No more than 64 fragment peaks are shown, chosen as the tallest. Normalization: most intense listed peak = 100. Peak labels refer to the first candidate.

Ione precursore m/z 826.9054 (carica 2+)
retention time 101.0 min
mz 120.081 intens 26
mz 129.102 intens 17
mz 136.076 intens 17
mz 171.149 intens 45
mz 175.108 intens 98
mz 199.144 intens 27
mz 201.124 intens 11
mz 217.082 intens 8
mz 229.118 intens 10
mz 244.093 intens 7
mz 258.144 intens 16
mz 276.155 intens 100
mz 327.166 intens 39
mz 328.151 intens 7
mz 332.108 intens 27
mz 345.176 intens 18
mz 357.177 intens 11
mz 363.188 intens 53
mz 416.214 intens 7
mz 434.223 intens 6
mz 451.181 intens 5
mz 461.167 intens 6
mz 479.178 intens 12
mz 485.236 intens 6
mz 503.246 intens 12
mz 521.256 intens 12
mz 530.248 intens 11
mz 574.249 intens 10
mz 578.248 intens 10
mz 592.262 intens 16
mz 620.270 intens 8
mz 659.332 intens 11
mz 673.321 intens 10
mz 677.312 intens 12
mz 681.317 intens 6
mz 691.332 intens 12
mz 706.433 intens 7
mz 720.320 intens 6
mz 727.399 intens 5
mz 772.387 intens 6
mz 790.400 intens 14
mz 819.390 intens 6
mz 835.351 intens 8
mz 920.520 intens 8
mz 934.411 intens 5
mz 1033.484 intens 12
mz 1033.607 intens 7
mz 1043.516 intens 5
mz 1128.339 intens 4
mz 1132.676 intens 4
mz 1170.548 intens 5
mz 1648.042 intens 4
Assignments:
175.108 y1
276.155 y2
363.188 y3
434.223 y4
521.256 y5
199.144 b2
530.248 b5
677.312 b6
790.400 b7
1033.484 b9
258.144 y2-H2O
345.176 y3-H2O
416.214 y4-H2O
503.246 y5-H2O
772.387 b7-H2O
171.149 a2
217.082 internal SE
244.093 internal QD
332.108 internal SED
357.177 internal LQD
479.178 internal SEDF
120.081 imm(F)
Possible peptides:
1) VVSEDFLQDVSASTK[Formyl] - 90%
Modifications: formylation on K15
Formula: C71H113N17O28
Calculated mass: 1651.7941 Da
Explained intensity: 66%
Protein: Poly [ADP-ribose] polymerase 1 (PARP1, P09874)
Location: 453-467
Order taken from the database: S3-D5, Q8-D9

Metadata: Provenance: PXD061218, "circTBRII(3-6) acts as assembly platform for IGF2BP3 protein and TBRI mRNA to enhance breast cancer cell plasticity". The sample was obtained from Homo sapiens. Sample conditions: strain: MDA-MB-231; material: cell lysate; extract: RNA pull-down with biotinylated antisense probe, on-bead tryptic digest. The digestion used trypsin. Acquisition: HCD on Orbitrap Exploris 480.